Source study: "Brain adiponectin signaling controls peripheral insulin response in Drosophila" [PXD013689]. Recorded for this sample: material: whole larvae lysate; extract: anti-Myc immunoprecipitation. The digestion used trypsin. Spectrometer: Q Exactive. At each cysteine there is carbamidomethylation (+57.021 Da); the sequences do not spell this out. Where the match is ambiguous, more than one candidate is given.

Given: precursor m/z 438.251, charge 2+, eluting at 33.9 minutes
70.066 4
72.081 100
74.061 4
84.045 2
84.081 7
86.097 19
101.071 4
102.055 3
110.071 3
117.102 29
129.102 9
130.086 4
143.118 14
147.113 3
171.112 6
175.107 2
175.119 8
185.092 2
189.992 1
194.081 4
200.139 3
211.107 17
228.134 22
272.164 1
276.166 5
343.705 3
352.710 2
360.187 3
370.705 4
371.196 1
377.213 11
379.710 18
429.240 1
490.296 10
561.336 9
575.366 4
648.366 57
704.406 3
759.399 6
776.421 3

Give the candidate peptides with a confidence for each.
{"VQSALTTR": 0.99}

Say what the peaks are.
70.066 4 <?>
72.081 100 <imm. V>
74.061 4 <imm. T>
84.045 2 <imm. Q-NH3>
84.081 7 <?>
86.097 19 <imm. L/I>
101.071 4 <imm. Q>
102.055 3 <?>
110.071 3 <?>
117.102 29 <?>
129.102 9 <?>
130.086 4 <?>
143.118 14 <?>
147.113 3 <?>
171.112 6 <?>
175.107 2 <?>
175.119 8 <y1>
185.092 2 <?>
189.992 1 <?>
194.081 4 <?>
200.139 3 <a2>
211.107 17 <b2-NH3>
228.134 22 <b2>
272.164 1 <y5-H2O^2+>
276.166 5 <y2>
343.705 3 <?>
352.710 2 <?>
360.187 3 <y3-NH3>
370.705 4 <?>
371.196 1 <?>
377.213 11 <y3>
379.710 18 <y7-H2O^2+>
429.240 1 <precursor-H2O^2+>
490.296 10 <y4>
561.336 9 <y5>
575.366 4 <?>
648.366 57 <y6>
704.406 3 <?>
759.399 6 <y7-NH3>
776.421 3 <y7>

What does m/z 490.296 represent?
The peak at m/z 490.296 belongs to y4, i.e. the last 4 residues (LTTR), charge 1+.